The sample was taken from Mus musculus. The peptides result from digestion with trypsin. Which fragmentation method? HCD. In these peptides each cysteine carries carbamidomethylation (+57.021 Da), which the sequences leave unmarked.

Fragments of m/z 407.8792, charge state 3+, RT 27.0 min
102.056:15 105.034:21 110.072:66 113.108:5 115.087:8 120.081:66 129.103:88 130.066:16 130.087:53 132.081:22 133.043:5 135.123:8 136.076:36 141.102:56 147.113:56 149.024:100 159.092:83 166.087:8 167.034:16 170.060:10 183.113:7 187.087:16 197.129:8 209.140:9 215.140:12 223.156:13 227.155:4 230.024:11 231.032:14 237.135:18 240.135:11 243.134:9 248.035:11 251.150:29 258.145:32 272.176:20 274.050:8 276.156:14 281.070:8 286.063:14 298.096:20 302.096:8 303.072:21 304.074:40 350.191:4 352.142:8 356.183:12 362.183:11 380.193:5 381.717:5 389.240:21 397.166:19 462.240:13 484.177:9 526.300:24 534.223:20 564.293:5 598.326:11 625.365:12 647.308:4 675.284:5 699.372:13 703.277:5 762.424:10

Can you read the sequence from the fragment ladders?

The 3+ precursor ion, m/z 407.8792, has neutral mass 1220.616 Da.

Take water plus a proton (19.018) as the start and read the y series from the C-terminus:
y1 147.113: +128.095 = K
y2 276.156: +129.043 = E
y3 389.240: +113.084 = L/I
y4 526.300: +137.060 = H
y5 625.365: +99.065 = V
y6 762.424: +137.059 = H
How far from the last y ion to MH+? 459.20 = a gap that this step does not resolve

Result: {459.20}HVHLEK, incomplete where a mass is shown. Each L may be isoleucine.

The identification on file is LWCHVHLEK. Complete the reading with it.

459.20: LWC(+57.02), 459.194 by calculation
Peptide mass: 1220.612 Da (calculated).

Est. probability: 98%
Marked peaks: {"y1-18": 129.103, "immonium W": 159.092, "immonium H": 110.072, "y1": 147.113, "y1-17": 130.087, "y2-18": 258.145, "y4": 526.300, "y3": 389.240, "a2": 272.176, "CHVH internal": 534.223, "CHV internal": 397.166, "immonium E": 102.056, "y2": 276.156, "y5": 625.365, "HLE-18 internal": 362.183, "y6": 762.424, "WCH internal": 484.177, "y6^2+": 381.717, "immonium C(cam)": 133.043, "HLE internal": 380.193}